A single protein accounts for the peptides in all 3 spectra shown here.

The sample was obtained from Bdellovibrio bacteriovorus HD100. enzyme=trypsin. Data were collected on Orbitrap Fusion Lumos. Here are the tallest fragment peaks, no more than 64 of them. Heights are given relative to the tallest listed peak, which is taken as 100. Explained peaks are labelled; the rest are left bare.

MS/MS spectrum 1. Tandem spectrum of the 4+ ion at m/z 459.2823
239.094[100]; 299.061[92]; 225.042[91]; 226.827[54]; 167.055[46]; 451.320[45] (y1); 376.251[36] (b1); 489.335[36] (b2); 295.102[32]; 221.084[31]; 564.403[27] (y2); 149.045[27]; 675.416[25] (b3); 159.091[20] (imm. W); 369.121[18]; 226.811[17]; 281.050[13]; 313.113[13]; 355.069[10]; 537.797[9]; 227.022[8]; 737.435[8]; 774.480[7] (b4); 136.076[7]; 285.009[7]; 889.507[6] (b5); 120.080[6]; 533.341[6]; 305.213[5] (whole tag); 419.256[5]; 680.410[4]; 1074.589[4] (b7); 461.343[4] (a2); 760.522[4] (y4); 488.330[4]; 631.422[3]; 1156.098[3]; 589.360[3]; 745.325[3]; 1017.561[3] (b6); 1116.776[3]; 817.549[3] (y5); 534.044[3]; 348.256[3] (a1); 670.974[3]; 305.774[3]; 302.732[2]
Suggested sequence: [+304.2071]-AIWVDQGPVLK[+304.2071], probability 99%

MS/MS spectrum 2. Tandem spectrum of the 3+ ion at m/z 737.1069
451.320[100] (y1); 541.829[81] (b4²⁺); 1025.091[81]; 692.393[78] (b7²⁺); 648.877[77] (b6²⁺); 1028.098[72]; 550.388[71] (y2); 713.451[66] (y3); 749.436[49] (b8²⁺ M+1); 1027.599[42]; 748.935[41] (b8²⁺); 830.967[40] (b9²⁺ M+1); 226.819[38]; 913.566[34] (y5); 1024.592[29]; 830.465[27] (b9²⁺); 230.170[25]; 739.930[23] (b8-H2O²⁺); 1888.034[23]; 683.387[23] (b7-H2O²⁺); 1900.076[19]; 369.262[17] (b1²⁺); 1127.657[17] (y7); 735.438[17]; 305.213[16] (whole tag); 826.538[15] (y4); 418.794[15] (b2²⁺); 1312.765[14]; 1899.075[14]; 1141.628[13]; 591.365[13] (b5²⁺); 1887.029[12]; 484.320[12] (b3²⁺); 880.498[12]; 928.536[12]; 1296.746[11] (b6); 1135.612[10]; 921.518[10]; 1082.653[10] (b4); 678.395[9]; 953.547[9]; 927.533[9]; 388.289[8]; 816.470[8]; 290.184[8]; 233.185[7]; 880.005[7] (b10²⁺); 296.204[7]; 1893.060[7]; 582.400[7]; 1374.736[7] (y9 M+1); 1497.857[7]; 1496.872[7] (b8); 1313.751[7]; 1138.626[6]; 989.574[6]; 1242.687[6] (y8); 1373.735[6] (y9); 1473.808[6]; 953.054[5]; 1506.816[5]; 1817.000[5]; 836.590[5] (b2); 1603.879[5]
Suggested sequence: [+304.2071]-K[+304.2071]VMDVDSLYVK[+304.2071], probability 99%

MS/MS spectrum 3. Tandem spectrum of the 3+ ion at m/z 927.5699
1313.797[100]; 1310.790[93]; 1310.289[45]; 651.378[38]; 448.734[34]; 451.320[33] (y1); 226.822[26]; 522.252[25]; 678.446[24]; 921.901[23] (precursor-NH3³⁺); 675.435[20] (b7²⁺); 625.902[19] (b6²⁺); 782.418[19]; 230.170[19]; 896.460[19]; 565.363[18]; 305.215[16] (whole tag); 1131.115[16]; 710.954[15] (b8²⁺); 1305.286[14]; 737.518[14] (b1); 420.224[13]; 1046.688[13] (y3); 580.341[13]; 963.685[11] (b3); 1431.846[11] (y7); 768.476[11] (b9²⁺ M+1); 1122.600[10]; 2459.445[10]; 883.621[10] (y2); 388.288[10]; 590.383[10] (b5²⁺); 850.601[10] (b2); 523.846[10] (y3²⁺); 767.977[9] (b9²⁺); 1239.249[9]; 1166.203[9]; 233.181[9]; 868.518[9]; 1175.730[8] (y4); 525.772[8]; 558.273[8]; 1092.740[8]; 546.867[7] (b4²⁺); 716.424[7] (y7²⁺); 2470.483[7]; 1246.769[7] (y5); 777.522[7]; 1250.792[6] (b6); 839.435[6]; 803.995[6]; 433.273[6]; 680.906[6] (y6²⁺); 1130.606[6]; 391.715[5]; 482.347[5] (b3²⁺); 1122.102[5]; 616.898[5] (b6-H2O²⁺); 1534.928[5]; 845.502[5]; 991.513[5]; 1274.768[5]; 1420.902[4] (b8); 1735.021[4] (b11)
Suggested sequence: [+304.2071]-K[+304.2071]LIESAVANAEYK[+304.2071]K[+304.2071], probability 99%
Another precursor seems to contribute: [+304.2071]-GAFAMGGM[+15.9949]AAFIPSK[+304.2071]DEEHNNQVLNK[+304.2071]/4 at m/z 926.99, with 433.273 is b2; 565.363 is y2; 580.341 is b3; 651.378 is b4; 678.446 is y3; 782.418 is b5; 839.435 is b6; 896.460 is b7

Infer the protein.
Large ribosomal subunit protein uL22 (rplV, Q6MJ19).

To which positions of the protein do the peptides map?
KLIESAVANAEYKK (49-62), KVMDVDSLYVK (62-72), AIWVDQGPVLK (73-83).

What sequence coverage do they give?
35 of 110 residues (32%).